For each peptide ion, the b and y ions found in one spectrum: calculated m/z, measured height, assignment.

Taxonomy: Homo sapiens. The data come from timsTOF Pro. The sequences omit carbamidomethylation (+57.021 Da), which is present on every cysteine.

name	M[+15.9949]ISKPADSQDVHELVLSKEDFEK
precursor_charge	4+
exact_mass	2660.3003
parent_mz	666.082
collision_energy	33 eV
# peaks
261.127	81.40 <b2+>
276.155	44.97 <y2+>
380.189	34.11 <b7++>
423.224	64.36 <y3+>
441.714	46.51 <y7++>
487.734	100.00 <b9++>
538.251	23.25 <y4+>
545.248	41.87 <b10++>
644.344	47.29 <b6+>
663.311	71.34 <b12++>
667.293	61.23 <y5+>
668.853	63.57 <y11++>
727.833	79.05 <b13++>
737.383	44.19 <y12++>
759.371	71.34 <b7+>
784.375	41.09 <b14++>
786.917	91.46 <y13++>
795.388	22.49 <y6+>
833.909	51.17 <b15++>
844.430	65.87 <y14++>
846.403	40.31 <b8+>
882.420	48.83 <y7+>
951.976	39.53 <y16++>
974.461	19.38 <b9+>
995.504	7.75 <y8+>
1045.008	54.25 <y18++>
1093.534	8.53 <y19++>
1207.657	9.30 <y10+>
1336.699	27.91 <y11+>

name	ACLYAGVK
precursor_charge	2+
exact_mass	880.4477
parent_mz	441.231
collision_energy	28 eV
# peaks
232.075	19.25 <b2+>
345.159	18.82 <b3+>
374.240	19.67 <y4+>
508.222	24.68 <b4+>
537.303	100.00 <y5+>
650.387	30.96 <y6+>

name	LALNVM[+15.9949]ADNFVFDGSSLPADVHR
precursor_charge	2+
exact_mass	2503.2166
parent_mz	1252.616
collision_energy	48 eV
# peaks
658.359	100.00 <b6+>
694.363	39.40 <y6+>
844.423	39.40 <b8+>
1351.672	60.60 <b12+>
1546.765	53.03 <y14+>

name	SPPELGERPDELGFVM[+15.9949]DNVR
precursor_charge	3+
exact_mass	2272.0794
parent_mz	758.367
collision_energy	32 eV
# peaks
282.145	27.27 <b3+>
375.184	25.54 <y6++>
388.230	24.67 <y3+>
411.187	32.47 <b4+>
448.718	21.64 <y7++>
503.257	9.95 <y4+>
524.271	25.10 <b5+>
581.293	26.83 <b6+>
604.283	31.18 <b11++>
650.293	26.42 <y5+>
660.825	45.02 <b12++>
689.336	37.23 <b13++>
704.332	22.51 <y12++>
710.336	21.64 <b7+>
749.361	10.39 <y6+>
762.870	9.09 <b14++>
782.383	21.22 <y13++>
812.404	18.62 <b15++>
846.904	19.48 <y14++>
866.437	30.30 <b8+>
875.415	4.33 <y15++>
896.429	9.95 <y7+>
931.957	70.12 <y16++>
943.435	29.86 <b17++>
953.451	16.88 <y8+>
996.478	29.86 <y17++>
1045.005	100.00 <y18++>
1195.578	9.52 <y10+>
1320.643	18.62 <b12+>

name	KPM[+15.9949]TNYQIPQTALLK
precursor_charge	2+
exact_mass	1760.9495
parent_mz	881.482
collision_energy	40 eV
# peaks
226.155	80.52 <b2+>
260.197	68.85 <y2+>
373.281	62.35 <y3+>
444.318	66.21 <y4+>
474.238	61.04 <b4+>
545.366	12.99 <y5+>
588.281	12.99 <b5+>
751.344	45.46 <b6+>
770.477	84.42 <y7+>
992.487	100.00 <b8+>
1011.620	70.12 <y9+>
1174.683	27.27 <y10+>
1217.598	79.20 <b10+>
1389.683	55.86 <b12+>